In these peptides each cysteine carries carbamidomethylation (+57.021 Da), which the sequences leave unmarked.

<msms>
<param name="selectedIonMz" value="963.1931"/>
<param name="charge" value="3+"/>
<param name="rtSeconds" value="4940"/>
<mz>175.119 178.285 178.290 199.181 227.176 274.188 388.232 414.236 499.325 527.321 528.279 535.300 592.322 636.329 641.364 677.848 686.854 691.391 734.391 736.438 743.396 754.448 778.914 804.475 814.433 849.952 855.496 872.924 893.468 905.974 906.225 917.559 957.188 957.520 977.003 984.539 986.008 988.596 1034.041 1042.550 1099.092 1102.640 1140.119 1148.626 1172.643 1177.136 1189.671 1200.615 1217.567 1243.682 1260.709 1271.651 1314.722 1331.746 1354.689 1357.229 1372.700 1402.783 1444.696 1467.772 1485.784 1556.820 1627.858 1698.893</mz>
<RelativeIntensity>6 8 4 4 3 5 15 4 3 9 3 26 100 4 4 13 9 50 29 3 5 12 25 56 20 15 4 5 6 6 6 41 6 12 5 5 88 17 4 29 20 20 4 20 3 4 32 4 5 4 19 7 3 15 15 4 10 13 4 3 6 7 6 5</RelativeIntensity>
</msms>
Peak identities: 175.119 y_1, 199.181 a_2, 227.176 b_2, 274.188 y_2, 388.232 y_3, 499.325 a_6, 527.321 b_6, 535.300 y_4, 592.322 y_5, 641.364 b_8, 691.391 y_6, 736.438 b_9-H2O, 754.448 b_9, 804.475 y_7, 855.496 b_10, 917.559 y_8, 957.188 precursor-H2O+++, 957.520 precursor-NH3+++, 984.539 b_11, 988.596 y_9, 1102.640 y_10, 1172.643 y_11-NH3, 1189.671 y_11, 1200.615 b_13, 1243.682 y_12-NH3, 1260.709 y_12, 1271.651 b_14, 1314.722 y_13-NH3, 1331.746 y_13, 1354.689 b_15-H2O, 1372.700 b_15, 1402.783 y_14, 1467.772 b_16-H2O, 1485.784 b_16, 1556.820 b_17, 1627.858 b_18, 1698.893 b_19
Likeliest peptide: IIGSGVGGITETDATLAAASNAILVGFNVR
ID confidence: 99%
Modified residues: none
Theoretical neutral mass: 2886.5451 Da
Mass error: +4.3 ppm
Cleavages seen: 23 of 29
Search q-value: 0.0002
From protein: Translation initiation factor IF-2 (infB, P0A706)
Position in protein: 720-749
Precursor neutral mass: 2886.557 Da
Residues whose order the peaks leave open: G3-V6, T12-D13

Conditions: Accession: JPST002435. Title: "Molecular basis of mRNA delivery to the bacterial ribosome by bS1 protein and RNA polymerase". This one is from Escherichia coli. Experimental condition: fraction: peptide SEC fraction 6. Proteolysis: trypsin. Spectra from Orbitrap Fusion Lumos, fragmentation method HCD.